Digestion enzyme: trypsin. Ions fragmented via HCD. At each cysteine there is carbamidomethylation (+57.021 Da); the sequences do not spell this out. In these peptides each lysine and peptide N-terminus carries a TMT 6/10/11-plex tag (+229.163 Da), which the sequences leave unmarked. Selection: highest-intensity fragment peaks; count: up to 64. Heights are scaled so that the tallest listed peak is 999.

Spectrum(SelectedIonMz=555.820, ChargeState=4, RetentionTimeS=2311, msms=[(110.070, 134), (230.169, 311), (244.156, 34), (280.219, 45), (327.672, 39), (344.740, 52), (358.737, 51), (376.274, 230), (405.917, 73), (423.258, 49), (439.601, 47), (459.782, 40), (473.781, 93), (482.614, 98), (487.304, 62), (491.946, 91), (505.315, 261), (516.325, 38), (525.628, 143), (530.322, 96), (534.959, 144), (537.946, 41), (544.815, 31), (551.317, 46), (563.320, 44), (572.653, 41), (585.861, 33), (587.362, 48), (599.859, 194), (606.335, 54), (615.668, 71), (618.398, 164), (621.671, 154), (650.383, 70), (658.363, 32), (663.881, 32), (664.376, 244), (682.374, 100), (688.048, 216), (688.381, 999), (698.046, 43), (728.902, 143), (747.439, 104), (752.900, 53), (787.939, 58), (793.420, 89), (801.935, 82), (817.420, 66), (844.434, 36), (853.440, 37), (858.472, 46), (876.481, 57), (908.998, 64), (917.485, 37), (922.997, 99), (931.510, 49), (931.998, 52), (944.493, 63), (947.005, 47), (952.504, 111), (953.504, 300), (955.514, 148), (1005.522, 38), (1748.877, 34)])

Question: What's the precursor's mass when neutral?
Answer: 2219.251 Da = 4 × (m/z − 1.00728).

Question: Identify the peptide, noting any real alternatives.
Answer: KEETLREEELEK [very strong]

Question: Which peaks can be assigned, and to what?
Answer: whole tag 230.17, y2-H2O(2+) 244.16, b2(2+) 358.74, y1 376.27, b6(3+) 405.92, b3(2+) 423.26, b4(2+) 473.78, y2-H2O 487.30, b8(3+) 491.95, y2 505.32, b5(2+) 530.32, b9(3+) 534.96, p-H2O(4+) 551.32, b10(3+) 572.65, b6-NH3(2+) 599.86, b11(3+) 615.67, y3 618.40, b7-NH3(2+) 664.38, y9(2+) 688.38, b8-NH3(2+) 728.90, y4 747.44, y10(2+) 752.90, b9-NH3(2+) 793.42, b9(2+) 801.94, y11(2+) 817.42, b10(2+) 858.47, y5 876.48, b11(2+) 923.00, y6 1005.52